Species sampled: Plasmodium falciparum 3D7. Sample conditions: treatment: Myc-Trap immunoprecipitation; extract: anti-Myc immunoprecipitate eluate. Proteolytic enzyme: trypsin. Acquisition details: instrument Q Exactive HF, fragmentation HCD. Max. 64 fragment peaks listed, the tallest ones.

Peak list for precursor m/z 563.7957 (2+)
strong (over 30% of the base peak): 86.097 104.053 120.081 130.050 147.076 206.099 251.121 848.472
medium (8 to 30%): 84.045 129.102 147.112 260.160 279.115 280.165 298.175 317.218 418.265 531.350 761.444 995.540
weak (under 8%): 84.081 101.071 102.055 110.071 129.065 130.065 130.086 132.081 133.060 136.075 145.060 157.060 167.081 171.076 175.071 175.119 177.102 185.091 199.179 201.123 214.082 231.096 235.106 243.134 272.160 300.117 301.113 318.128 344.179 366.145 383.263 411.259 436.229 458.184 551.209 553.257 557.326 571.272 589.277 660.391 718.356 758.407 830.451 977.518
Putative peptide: MFSTELTGLK
Reliability: firm
Other candidates: nothing close
Modifications: none
Elemental formula: C50H83N11O16S
Calculated mass: 1125.5740 Da
Mass error: +2.5 ppm
Intensity explained: 61%
Bond coverage: 8 of 9
Measured neutral mass: 1125.577 Da
Residues the ladder does not order: G8-L9
Ions assigned: 84.045 = Imm-E-H2O, 84.081 = Imm-K-NH3, 86.097 = Imm-L/I, 102.055 = Imm-E, 104.053 = Imm-M, 120.081 = Imm-F, 129.102 = y1-H2O, 130.086 = y1-NH3, 147.112 = y1, 231.096 = int TE, 235.106 = int FS, 243.134 = int EL, 251.121 = a2, 272.160 = int LTG, 279.115 = b2, 300.117 = int STE-H2O, 317.218 = y3, 318.128 = int STE, 344.179 = int TEL, 366.145 = b3, 418.265 = y4, 531.350 = y5, 660.391 = y6, 761.444 = y7, 848.472 = y8, 995.540 = y9